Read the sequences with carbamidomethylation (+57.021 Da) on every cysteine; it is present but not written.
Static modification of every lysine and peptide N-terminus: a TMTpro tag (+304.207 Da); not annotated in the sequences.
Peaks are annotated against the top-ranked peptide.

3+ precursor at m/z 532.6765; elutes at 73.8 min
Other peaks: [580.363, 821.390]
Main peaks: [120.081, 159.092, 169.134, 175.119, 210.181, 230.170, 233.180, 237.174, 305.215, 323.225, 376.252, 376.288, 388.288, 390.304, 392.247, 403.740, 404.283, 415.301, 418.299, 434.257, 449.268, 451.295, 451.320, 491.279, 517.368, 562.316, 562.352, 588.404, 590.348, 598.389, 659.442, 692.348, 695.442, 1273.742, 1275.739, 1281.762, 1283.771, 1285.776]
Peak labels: immonium F 120.081; whole tag 305.215; a1 376.288; b1 404.283; b5^2 451.295; y1 451.320; b2 517.368; y2 598.389; y3 695.442
Best candidate: VIIRDPFK, high
Explained intensity: 37% | Species: Rattus norvegicus | Observed mass: 1595.008 Da

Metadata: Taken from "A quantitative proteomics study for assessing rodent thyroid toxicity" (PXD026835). The biological source of the sample is Rattus norvegicus. Sample details: strain: Wistar (RjHan:WI), male; material: liver; fraction: 1. The sample was digested using trypsin. Instrument: Q Exactive HF (fragmentation by HCD).